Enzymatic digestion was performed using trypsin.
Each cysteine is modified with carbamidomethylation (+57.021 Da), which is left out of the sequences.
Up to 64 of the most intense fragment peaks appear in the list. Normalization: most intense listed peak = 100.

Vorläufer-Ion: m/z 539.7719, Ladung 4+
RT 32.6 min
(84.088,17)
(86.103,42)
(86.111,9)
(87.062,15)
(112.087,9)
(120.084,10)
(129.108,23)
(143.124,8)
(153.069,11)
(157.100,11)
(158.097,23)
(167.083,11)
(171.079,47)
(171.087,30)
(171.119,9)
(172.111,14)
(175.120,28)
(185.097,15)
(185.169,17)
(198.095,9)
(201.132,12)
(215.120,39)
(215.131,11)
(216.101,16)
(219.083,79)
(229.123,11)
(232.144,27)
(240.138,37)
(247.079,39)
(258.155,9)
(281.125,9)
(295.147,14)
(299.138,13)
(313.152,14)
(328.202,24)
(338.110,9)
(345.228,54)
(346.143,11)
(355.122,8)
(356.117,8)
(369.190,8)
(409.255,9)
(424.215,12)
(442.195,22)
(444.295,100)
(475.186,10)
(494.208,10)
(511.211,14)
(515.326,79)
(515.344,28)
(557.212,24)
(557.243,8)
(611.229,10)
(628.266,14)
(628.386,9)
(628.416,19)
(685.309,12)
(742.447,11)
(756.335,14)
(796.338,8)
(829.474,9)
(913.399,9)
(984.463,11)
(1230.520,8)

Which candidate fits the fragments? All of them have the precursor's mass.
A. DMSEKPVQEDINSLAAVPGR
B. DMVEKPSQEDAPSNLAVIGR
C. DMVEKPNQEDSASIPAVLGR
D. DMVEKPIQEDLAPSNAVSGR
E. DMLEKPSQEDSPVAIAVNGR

B, which is DMVEKPSQEDAPSNLAVIGR.

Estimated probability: 0.99
Identified fragments: immonium R-NH3 = 112.087 | y1-NH3+ = 158.097 | y1+ = 175.120 | y2-NH3+ = 215.120 | int(SQ) = 216.101 | a2+ = 219.083 | int(VE) = 229.123 | y2+ = 232.144 | b2+ = 247.079 | int(PSN-H2O) = 281.125 | int(PSN) = 299.138 | int(PSQ) = 313.152 | y3-NH3+ = 328.202 | y3+ = 345.228 | b3+ = 346.143 | int(PSQE) = 442.195 | y4+ = 444.295 | b4+ = 475.186 | y5+ = 515.326 | int(PSQEDA) = 628.266 | y6+ = 628.416 | y7+ = 742.447 | b14-NH3++ = 756.335 | y8+ = 829.474 | b11+ = 1230.520